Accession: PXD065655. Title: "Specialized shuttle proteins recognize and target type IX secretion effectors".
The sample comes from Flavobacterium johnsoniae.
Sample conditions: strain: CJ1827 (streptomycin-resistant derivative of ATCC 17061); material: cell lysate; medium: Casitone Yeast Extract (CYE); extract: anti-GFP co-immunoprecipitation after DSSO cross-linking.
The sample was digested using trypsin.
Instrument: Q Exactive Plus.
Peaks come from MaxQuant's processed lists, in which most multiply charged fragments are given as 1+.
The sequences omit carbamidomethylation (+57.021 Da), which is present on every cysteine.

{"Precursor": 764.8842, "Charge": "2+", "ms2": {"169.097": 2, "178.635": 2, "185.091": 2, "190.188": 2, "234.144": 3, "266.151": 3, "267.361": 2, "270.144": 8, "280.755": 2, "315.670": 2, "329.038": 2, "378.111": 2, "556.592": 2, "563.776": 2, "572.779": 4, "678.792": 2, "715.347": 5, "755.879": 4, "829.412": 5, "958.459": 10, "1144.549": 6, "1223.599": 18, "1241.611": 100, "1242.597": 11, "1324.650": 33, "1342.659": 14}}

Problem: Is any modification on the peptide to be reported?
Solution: Negative.

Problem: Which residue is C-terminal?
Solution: Lysine (K)

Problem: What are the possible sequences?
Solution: VSTPSVEENKSHSK
Probability correct: 99%

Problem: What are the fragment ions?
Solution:
169.097: b2-H2O
185.091: internal-PS
234.144: y2
270.144: b3-H2O
563.776: y10-H2O²⁺
572.779: y10²⁺
715.347: y13²⁺
755.879: prec-H2O²⁺
829.412: y7
958.459: y8
1144.549: y10
1223.599: y11-H2O
1241.611: y11
1324.650: y12-H2O
1342.659: y12

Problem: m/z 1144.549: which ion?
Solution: m/z 1144.549 is assigned as y10, that is, the last 10 residues (SVEENKSHSK), charge 1+.

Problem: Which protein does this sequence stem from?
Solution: Dipeptidyl aminopeptidase/acylaminoacyl peptidase (SAMN05444388_111135, A0A1M5THK4), residues 49 to 62.

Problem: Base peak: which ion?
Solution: That peak, m/z 1241.611, is y11: the last 11 residues (PSVEENKSHSK), charge 1+.

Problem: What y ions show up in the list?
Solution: y2, y7, y8, y10, y11, y12 and y13.